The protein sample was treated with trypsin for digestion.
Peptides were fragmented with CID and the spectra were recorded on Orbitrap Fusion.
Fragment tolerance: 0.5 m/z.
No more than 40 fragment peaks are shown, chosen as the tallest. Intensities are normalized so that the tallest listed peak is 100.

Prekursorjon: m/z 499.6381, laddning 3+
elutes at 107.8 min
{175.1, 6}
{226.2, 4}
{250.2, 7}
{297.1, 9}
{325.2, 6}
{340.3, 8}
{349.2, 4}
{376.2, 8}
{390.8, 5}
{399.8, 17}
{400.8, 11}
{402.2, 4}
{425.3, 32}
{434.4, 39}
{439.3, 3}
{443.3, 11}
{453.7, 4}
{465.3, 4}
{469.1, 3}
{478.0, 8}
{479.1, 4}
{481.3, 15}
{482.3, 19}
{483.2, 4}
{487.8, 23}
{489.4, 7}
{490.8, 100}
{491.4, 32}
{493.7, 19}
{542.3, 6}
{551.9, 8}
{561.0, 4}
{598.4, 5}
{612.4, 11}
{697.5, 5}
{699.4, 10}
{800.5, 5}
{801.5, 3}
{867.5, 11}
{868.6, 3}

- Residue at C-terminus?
  R, that is, arginine.

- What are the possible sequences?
  [+229.1629]-APVTVTSLPAGVR (prob. 0.99)

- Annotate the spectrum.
  175.1 is y1 | 250.2 is y5 2+ | 390.8 is b6-H2O 2+ | 399.8 is b6 2+ | 402.2 is y4 | 434.4 is b7-H2O 2+ | 443.3 is b7 2+ | 481.3 is y5-H2O | 482.3 is y5-NH3 | 483.2 is y5-NH3 isotope | 490.8 is b8-H2O 2+ | 493.7 is parent-H2O 3+ | 598.4 is b4 | 612.4 is y6 or b11 2+ | 697.5 is b5 | 699.4 is y7 | 800.5 is y8 | 867.5 is b7-H2O | 868.6 is b7-H2O isotope